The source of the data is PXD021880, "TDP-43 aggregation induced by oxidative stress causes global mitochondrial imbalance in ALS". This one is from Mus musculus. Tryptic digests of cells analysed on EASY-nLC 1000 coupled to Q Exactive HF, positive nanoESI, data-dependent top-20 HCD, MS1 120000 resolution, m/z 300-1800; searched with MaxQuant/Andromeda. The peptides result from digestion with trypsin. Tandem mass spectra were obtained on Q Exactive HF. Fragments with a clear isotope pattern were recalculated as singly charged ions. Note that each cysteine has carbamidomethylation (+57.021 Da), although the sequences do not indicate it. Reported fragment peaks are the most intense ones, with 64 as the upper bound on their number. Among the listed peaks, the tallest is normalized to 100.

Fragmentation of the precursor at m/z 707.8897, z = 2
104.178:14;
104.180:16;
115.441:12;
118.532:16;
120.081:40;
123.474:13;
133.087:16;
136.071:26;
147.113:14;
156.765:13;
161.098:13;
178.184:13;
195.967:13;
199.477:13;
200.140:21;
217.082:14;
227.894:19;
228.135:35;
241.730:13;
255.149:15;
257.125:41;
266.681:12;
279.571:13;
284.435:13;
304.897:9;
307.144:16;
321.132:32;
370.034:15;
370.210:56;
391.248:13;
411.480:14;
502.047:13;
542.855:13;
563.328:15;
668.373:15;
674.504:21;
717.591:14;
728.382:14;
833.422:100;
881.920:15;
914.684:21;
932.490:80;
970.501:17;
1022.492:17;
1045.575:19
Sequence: AANILVGENLICK
Conf.: confident, 99%
Lower-ranked matches: none
Elemental formula: C61H107N17O19S
Bond coverage: 6 of 12
Neutral mass: 1413.765 Da
Peak assignments: 147.11: y1, 307.14: y2, 833.42: y7, 932.49: y8, 1045.58: y9, 257.13: b3, 370.21: b4